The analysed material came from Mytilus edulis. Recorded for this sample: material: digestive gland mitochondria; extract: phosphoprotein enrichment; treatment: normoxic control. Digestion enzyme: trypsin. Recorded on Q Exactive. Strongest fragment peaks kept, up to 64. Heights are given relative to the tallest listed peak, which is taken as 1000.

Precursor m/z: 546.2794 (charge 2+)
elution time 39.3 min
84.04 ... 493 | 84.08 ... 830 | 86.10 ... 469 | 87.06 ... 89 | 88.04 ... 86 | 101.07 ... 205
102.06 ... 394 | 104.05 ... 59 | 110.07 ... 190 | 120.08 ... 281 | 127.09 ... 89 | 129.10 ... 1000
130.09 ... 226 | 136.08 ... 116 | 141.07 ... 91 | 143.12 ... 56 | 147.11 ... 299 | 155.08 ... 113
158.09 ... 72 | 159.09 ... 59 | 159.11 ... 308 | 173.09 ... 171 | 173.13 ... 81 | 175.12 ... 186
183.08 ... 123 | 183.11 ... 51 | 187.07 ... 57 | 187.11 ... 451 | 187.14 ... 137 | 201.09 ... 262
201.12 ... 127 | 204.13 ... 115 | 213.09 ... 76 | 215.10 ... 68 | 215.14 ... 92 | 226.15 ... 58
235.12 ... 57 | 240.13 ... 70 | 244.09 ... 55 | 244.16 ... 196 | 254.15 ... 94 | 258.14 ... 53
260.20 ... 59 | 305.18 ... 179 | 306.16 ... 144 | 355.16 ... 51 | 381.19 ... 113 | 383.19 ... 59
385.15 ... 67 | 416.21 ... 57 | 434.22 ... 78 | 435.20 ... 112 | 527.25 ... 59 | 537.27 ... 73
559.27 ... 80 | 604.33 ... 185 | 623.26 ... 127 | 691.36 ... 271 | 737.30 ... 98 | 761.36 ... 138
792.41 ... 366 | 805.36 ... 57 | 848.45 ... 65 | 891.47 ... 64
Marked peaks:
ion	m/z
y1 +K	147.11
y2 +G	204.13
y3 +T	305.18
y4 +E	434.22
y6 +GL	604.33
y7 +S	691.36
y8 +T	792.41
y9 +V	891.47
b2 +EA	201.09
y1-H2O	129.10
y1-NH3	130.09
y2-NH3	187.11
y4-H2O	416.21
b2-H2O	183.08
b4-H2O	383.19
b6-H2O	527.25
a1	102.06
a2	173.09
int. SGL-H2O	240.13
int. SGL	258.14
E-H2O immonium	84.04
K-NH3 immonium	84.08
L/I immonium	86.10
Call: EAVTSGLETGK (0.90)
Chemical formula: C45H78N12O19; Calculated monoisotopic mass: 1090.5506 Da; Cleavages seen: 8 of 10; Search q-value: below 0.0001; Precursor neutral mass: 1090.544 Da